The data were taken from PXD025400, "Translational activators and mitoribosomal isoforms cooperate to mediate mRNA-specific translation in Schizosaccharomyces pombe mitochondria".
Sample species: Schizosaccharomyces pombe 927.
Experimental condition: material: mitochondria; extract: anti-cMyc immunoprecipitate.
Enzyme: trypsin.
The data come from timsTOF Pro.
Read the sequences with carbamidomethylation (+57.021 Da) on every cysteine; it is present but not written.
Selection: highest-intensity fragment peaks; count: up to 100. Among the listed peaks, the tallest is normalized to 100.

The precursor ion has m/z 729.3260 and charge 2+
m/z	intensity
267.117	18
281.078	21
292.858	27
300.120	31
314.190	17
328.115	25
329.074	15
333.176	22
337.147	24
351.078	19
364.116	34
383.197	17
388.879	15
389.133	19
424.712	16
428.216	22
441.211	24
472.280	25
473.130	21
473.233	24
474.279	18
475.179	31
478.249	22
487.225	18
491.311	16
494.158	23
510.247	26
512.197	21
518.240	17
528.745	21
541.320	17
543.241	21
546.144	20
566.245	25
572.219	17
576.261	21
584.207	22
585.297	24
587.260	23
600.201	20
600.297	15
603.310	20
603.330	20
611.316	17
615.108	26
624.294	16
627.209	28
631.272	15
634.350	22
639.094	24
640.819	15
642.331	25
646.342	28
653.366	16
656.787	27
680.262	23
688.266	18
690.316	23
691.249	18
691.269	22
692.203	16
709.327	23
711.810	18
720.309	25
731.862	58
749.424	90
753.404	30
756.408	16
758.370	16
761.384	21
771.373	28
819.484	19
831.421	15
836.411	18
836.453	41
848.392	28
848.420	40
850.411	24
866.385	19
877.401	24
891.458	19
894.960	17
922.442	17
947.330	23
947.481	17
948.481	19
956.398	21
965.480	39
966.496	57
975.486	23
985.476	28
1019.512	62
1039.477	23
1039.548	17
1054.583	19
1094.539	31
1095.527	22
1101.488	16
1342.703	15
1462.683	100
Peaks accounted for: 749.42 [y6]; 836.45 [y7]; 965.48 [y8]; 364.12 [b3]; 300.12 [b3-CH4SO]; 1094.54 [y9]; 472.28 [y4-NH3]; 720.31 [precursor-H2O(2+)]; 634.35 [y5-H2O]; 948.48 [y8-NH3]; 947.48 [y8-H2O]
Proposed peptide: M[+15.9949]SEEESPYQLTK (90%)
Mods: oxidation on M1 | Chemical formula: C61H96N14O25S | Precursor mass error: -1.2 ppm | Backbone bonds with an ion: 4 of 11 | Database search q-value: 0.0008